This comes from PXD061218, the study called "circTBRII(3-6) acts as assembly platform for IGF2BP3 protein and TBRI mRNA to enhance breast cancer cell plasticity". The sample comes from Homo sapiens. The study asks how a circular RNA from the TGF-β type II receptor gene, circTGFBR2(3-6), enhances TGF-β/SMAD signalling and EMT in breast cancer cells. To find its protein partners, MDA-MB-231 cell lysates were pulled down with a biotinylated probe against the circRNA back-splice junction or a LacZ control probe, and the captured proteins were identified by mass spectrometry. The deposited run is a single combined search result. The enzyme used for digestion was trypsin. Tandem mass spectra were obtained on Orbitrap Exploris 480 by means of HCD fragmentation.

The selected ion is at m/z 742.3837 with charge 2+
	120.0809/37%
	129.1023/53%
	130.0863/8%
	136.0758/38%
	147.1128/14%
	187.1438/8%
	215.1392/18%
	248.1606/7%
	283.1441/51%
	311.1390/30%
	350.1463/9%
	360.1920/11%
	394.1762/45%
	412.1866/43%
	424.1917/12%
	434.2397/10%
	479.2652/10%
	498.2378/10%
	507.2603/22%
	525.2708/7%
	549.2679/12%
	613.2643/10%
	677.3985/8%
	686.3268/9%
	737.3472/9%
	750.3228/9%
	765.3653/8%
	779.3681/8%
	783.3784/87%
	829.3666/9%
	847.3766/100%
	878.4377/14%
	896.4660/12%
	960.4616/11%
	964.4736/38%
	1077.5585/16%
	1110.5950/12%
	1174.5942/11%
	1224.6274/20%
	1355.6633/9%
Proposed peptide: KMFIGGLSWDTTK
Confidence: 0.99
Calculated monoisotopic mass: 1482.7541 Da
Bonds covered: 7 of 12
Source protein: Heterogeneous nuclear ribonucleoprotein D0 (HNRNPD, Q14103)
Location: 98-110
Residues the ladder does not order: G5-L7, S8-T11
Peak annotations:
	120.0809/37% Imm-F
	129.1023/53% y1-H2O
	130.0863/8% y1-NH3
	136.0758/38% unassigned
	147.1128/14% y1
	187.1438/8% unassigned
	215.1392/18% unassigned
	248.1606/7% y2
	283.1441/51% unassigned
	311.1390/30% unassigned
	350.1463/9% unassigned
	360.1920/11% unassigned
	394.1762/45% unassigned
	412.1866/43% unassigned
	424.1917/12% unassigned
	434.2397/10% unassigned
	479.2652/10% unassigned
	498.2378/10% unassigned
	507.2603/22% unassigned
	525.2708/7% unassigned
	549.2679/12% unassigned
	613.2643/10% unassigned
	677.3985/8% unassigned
	686.3268/9% unassigned
	737.3472/9% y6
	750.3228/9% unassigned
	765.3653/8% unassigned
	779.3681/8% unassigned
	783.3784/87% unassigned
	829.3666/9% unassigned
	847.3766/100% unassigned
	878.4377/14% unassigned
	896.4660/12% unassigned
	960.4616/11% unassigned
	964.4736/38% y9
	1077.5585/16% y10
	1110.5950/12% unassigned
	1174.5942/11% unassigned
	1224.6274/20% y11
	1355.6633/9% y12